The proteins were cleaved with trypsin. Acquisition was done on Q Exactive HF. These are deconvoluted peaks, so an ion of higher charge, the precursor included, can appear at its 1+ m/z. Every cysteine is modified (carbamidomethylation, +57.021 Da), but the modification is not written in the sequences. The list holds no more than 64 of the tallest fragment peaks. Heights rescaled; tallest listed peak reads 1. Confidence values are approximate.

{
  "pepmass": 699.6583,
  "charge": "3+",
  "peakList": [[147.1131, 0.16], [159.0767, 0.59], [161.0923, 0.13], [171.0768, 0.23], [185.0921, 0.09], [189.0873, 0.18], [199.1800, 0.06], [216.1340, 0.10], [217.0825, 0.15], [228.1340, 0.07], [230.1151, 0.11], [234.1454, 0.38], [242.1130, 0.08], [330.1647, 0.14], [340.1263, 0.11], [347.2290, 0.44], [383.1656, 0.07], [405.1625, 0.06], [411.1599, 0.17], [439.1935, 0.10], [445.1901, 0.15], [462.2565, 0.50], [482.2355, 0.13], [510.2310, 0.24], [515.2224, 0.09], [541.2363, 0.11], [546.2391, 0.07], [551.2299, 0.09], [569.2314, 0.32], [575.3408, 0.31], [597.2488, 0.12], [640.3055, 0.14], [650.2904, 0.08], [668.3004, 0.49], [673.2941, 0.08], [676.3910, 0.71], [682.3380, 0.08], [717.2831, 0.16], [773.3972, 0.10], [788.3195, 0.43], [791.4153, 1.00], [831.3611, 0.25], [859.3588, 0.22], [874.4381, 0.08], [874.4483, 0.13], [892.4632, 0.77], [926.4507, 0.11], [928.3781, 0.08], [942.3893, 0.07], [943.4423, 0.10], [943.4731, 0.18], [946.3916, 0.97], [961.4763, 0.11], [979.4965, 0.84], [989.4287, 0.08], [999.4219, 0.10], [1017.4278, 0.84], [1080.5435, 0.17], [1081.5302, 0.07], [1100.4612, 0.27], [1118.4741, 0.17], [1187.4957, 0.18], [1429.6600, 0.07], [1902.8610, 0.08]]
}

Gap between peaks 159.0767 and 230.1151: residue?
The peaks are 71.0384 apart, matching alanine (A) with residue mass 71.0371.

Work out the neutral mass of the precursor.
A neutral mass of 2095.953 Da follows from (m/z − 1.00728) × 3.

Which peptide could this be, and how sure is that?
1. SAASDHVYDATSTDTLDLSK [0.99]

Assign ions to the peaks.
y_7 (791.4153), b_9 (946.3916), y_9 (979.4965), b_10 (1017.4278), y_8 (892.4632), y_6 (676.3910), b_2 (159.0767), y_4 (462.2565), b_7 (668.3004), y_3 (347.2290), y_2 (234.1454), b_6 (569.2314), y_5 (575.3408), b_11-H2O (1100.4612), b_8 (831.3611), internal TS-H2O (171.0768), b_12-H2O (1187.4957), internal TS (189.0873), internal ASDH (411.1599), b_11 (1118.4741), y_10 (1080.5435), y_1 (147.1131), internal DTLD (445.1901), internal TD (217.0825), internal DTL (330.1647), a_7 (640.3055), internal TS-CO (161.0923), y_8-H2O (874.4483), a_6 (541.2363), y_9-H2O (961.4763), b_3 (230.1151), internal SDH (340.1263), b_10-H2O (999.4219), internal SDHV (439.1935), y_2-H2O (216.1340), internal DHVY (515.2224), b_9-H2O (928.3781), a_10 (989.4287), b_7-H2O (650.2904), y_13 (1429.6600), internal TSTD (405.1625)

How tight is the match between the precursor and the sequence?
Compared with the calculated m/z (699.6588), the error amounts to -0.7 ppm.